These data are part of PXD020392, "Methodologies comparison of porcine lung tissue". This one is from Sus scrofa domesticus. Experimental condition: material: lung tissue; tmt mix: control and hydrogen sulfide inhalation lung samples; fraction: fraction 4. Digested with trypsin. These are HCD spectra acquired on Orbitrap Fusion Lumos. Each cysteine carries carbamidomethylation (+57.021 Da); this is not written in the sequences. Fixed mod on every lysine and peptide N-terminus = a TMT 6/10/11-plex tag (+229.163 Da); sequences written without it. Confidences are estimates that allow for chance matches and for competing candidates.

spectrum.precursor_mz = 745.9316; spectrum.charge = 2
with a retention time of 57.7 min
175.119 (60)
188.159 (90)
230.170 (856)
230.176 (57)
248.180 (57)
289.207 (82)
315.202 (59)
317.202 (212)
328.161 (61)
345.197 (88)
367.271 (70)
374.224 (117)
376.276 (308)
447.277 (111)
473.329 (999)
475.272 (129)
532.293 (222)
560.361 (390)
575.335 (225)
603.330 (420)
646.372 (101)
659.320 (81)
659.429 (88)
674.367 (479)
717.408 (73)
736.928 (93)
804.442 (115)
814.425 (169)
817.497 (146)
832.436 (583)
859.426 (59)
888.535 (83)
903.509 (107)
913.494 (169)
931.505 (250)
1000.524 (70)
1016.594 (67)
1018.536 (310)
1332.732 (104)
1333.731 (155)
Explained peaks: 376.276 is y1+ +K; 473.329 is y2+ +P; 560.361 is y3+ +S; 659.429 is y4+ +V; 817.497 is y6+ +AS; 888.535 is y7+ +A; 1016.594 is y9+ +GA; 317.202 is b1+ +S; 374.224 is b2+ +G; 475.272 is b3+ +T; 532.293 is b4+ +G; 603.330 is b5+ +A; 674.367 is b6+ +A; 832.436 is b8+ +AS; 931.505 is b9+ +V; 1018.536 is b10+ +S; 814.425 is b8-H2O+; 913.494 is b9-H2O+; 1000.524 is b10-H2O+; 289.207 is a1+; 447.277 is a3+; 575.335 is a5+; 646.372 is a6+; 804.442 is a8+; 903.509 is a9+; 736.928 is precursor-H2O++; 230.170 is intact tag
Call: SGTGAAASVSPK
Posterior probability: 99%
Next best: -
Modifications: only the fixed ones; Precursor error: -1.3 ppm; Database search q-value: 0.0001; Neutral mass: 1489.849 Da